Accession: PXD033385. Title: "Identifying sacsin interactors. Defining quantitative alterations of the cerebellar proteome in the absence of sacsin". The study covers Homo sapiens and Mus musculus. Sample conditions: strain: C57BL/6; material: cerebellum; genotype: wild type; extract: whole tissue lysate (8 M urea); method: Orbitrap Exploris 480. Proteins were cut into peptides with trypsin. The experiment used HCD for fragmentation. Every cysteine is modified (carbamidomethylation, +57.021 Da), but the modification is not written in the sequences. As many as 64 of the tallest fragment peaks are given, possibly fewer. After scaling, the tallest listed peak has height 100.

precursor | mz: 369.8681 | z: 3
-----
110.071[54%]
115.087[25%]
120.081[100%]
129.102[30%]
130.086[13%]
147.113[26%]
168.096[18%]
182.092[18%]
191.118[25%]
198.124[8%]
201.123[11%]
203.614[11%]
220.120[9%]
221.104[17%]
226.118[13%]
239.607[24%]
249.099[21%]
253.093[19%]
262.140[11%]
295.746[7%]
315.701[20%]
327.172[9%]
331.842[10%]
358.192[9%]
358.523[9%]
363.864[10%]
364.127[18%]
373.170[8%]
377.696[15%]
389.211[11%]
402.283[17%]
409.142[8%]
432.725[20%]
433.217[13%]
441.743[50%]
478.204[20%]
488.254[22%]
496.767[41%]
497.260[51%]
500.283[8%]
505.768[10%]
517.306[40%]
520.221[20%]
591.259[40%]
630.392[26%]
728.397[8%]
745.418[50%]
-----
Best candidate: PQHDLDRVK
Confidence: 99%
Not ruled out: none close
Molecular formula: C47H78N16O15
Theoretical neutral mass: 1106.5833 Da
Mass error: -0.7 ppm
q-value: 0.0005
Residues whose order the peaks leave open: R7-V8
Peak annotations:
Imm-H: 110.07
y1-H2O: 129.10
y1-NH3: 130.09
y1: 147.11
b3^2: 182.09
a2: 198.12
b2: 226.12
b4^2: 239.61
internal HD: 253.09
y5^2: 315.70
prec-H2O^3: 363.86
y3: 402.28
y7^2: 441.74
b4: 478.20
y8-H2O^2: 496.77
y8-NH3^2: 497.26
y4-NH3: 500.28
y8^2: 505.77
y4: 517.31
y5: 630.39
y6-NH3: 728.40
y6: 745.42